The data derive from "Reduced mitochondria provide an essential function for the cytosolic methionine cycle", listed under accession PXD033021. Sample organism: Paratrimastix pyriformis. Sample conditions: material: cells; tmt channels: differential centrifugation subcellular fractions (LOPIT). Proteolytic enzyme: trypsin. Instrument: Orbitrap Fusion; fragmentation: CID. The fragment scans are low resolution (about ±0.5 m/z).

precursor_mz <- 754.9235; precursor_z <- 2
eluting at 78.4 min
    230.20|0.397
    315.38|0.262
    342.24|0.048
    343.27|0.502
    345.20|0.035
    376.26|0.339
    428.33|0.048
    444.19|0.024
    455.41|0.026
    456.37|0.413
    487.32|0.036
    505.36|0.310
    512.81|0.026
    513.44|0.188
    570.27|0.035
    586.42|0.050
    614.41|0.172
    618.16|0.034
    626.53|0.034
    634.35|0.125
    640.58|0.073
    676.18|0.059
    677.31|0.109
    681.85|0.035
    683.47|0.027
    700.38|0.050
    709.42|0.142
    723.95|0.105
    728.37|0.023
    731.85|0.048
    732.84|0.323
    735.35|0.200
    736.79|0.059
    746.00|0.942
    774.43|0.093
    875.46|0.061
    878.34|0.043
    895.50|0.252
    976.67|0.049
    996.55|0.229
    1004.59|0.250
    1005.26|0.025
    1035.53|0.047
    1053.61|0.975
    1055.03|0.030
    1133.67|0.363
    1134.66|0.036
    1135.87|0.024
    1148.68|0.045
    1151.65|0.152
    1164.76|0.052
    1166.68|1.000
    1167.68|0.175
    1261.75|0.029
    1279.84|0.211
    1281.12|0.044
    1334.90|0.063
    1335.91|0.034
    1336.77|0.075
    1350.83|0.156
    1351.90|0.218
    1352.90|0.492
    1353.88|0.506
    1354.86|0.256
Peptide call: (tmt)-ILGTC(cam)TEEK(tmt)
ID confidence: firm, 99%
Modifications: a TMT 6/10/11-plex tag on the N-terminus, carbamidomethylation on C5 and a TMT 6/10/11-plex tag on K9
Elemental formula: C59[13C]8H115N13[15N]2O21S
Calculated monoisotopic mass: 1507.8322 Da
Explained intensity: 63%
Bonds covered: 8 of 8
Protein: Uncharacterized protein (PAPYR_9879, A0ABQ8UB17)
Protein's organism: Paratrimastix pyriformis
Measured neutral mass: 1507.832 Da
Peak annotations: 1166.68 -> y8, 1053.61 -> y7, 746.00 -> precursor-H2O(2+), 343.27 -> b1, 456.37 -> b2, 1133.67 -> b8, 376.26 -> y1, 505.36 -> y2, 315.38 -> a1, 895.50 -> y5, 1004.59 -> b7, 996.55 -> y6, 735.35 -> y4, 513.44 -> b3, 1167.68 -> y8 isotope, 614.41 -> b4, 634.35 -> y3, 774.43 -> b5, 875.46 -> b6, 586.42 -> a4, 976.67 -> a7, 428.33 -> a2, 1035.53 -> y7-H2O, 1148.68 -> y8-H2O, 1134.66 -> b8 isotope, 487.32 -> y2-H2O